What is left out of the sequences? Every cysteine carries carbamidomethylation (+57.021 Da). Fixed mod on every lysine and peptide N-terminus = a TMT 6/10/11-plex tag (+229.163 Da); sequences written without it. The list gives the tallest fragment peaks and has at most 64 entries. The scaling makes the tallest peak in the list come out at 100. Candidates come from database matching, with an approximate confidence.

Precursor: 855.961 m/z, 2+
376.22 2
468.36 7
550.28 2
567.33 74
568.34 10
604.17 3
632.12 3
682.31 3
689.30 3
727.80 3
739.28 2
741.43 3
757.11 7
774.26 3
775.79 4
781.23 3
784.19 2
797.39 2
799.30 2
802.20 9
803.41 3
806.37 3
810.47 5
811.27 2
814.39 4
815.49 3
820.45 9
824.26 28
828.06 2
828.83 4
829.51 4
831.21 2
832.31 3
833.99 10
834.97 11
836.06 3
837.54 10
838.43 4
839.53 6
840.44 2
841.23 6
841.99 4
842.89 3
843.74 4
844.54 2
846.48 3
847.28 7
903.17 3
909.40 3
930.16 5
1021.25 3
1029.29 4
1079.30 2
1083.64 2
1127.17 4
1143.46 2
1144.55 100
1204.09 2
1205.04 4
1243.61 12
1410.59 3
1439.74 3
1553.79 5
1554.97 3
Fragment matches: 468.36 y4, 567.33 y5, 682.31 y6, 909.40 y8, 1410.59 y13, 632.12 b4, 689.30 b5, 802.20 b6, 1144.55 b9, 1243.61 b10, 1439.74 b12, 550.28 y5-NH3, 604.17 a4, 774.26 a6, 568.34 y5 13C
Candidate peptides: {"AGNCGLQVDVPVPR": "high"}
Formula: C70[13C]4H124N21[15N]O22S; Backbone bonds with an ion: 8 of 13; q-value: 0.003; Protein: Phosphoribosylformylglycinamidine synthase (PFAS, O15067); Residues: 925-938; Measured neutral mass: 1709.907 Da; Specificity: one end was not made by the enzyme

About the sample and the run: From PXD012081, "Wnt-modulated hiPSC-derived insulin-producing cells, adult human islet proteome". Origin (species): Homo sapiens. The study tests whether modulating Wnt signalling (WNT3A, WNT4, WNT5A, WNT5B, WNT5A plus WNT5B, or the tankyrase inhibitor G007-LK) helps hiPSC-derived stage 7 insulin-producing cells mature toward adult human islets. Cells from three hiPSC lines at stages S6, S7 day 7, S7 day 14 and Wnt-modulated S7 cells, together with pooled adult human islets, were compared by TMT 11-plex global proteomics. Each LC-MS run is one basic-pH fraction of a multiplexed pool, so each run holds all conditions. Recorded for this sample: run type: fraction series; material: hiPSC-derived pancreatic endocrine cells and adult pancreatic islets (mixed in TMT pool); extract: basic pH reversed-phase peptide fraction. The sample was digested using trypsin. Instrument: Orbitrap Fusion (fragmentation by CID). The fragment scans are low resolution (about ±0.5 m/z).